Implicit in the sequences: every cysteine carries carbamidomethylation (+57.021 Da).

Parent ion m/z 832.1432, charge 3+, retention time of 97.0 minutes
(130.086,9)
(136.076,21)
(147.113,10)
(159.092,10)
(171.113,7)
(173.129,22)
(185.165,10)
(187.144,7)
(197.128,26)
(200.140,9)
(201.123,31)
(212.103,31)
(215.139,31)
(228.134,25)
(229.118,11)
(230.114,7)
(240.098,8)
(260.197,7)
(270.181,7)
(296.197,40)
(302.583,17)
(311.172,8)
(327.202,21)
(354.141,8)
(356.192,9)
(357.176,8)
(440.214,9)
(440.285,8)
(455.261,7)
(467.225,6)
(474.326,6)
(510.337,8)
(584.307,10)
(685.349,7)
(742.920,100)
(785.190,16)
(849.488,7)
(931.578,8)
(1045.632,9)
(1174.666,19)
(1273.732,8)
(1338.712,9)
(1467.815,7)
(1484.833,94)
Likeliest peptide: LTVEQNIVIPNVENSKLETLLK (very strong, 99%)
PTMs: none; Formula: C111H192N28O36; Precursor mass error: +0.9 ppm; Intensity explained: 80%; Backbone bonds with an ion: 11 of 21; Protein match: Ferredoxin--nitrite reductase, chloroplastic (KK1_046628, A0A151UD23); Location: 416-437; Protein's organism: Cajanus cajan; Precursor neutral mass: 2493.408 Da
Annotated peaks: y(13)²⁺ (742.920); y(13) (1484.833); b(3)-H2O (296.197); TV internal (201.123); PN internal (212.103); b(2) (215.139); b(2)-H2O (197.128); NI internal (228.134); TV-CO internal (173.129); NIV internal (327.202); y(10) (1174.666); VE internal (229.118); y(1) (147.113); y(1)-NH3 (130.086); PNVE internal (440.214); QNI internal (356.192); NI-CO internal (200.140); y(9) (1045.632); NIVI internal (440.285); PNV internal (311.172); VEQ internal (357.176); y(8) (931.578); y(11) (1273.732); y(3)²⁺ (187.144); QNIV internal (455.261); y(2) (260.197); y(13)-NH3 (1467.815); b(6) (685.349); y(4) (474.326)

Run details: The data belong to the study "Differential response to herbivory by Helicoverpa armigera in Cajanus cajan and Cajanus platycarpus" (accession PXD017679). In terms of species, the sample is from Cajanus cajan. The sample: material: leaf. Digestion of the proteins employed trypsin. The instrument in this experiment was Q Exactive HF.